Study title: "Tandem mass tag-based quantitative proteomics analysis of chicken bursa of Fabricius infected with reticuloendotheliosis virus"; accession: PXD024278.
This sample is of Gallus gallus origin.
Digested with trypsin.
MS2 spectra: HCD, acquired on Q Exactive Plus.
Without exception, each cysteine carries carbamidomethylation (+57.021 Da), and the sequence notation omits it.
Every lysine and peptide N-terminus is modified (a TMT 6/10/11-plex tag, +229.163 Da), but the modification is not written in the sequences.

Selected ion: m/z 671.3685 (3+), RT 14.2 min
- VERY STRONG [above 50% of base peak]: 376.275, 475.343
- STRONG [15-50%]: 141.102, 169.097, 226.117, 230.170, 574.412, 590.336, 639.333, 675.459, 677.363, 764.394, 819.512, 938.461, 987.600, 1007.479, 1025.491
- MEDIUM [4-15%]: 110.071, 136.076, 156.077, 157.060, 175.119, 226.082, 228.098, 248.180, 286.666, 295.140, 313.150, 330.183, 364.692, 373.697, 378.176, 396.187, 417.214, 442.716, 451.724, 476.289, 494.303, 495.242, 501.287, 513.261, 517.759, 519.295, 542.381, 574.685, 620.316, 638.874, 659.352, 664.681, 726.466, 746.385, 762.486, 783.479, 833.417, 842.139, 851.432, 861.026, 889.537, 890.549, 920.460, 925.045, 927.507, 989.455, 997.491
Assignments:
475.343,y2
376.275,y1
1025.491,b9
230.170,cleaved tag
574.412,y3
590.336,b4
1007.479,b9-H2O
819.512,y6
938.461,b8
675.459,y4
226.117,int PAG
987.600,y8
677.363,b5
169.097,int PA
764.394,b6
141.102,int PA-CO
851.432,b7
920.460,b8-H2O
833.417,b7-H2O
746.385,b6-H2O
890.549,y7
762.486,y5
659.352,b5-H2O
494.303,y8 2+
997.491,a9
313.150,int SPAG
519.295,b3
501.287,b3-H2O
Candidates, best first:
#1 TSTASSSSSPAGSTVVK (0.99)
PTMs: only the fixed ones
Chemical formula: C78[13C]8H148N20[15N]2O32
Theoretical neutral mass: 2011.0839 Da
Precursor error: -0.1 ppm
Bond coverage: 14 of 16
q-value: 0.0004
Protein: Nuclear factor related to kappa-B-binding protein (NFRKB, A0A8V0ZSK7)
Species: Gallus gallus
Order taken from the database: T1-T3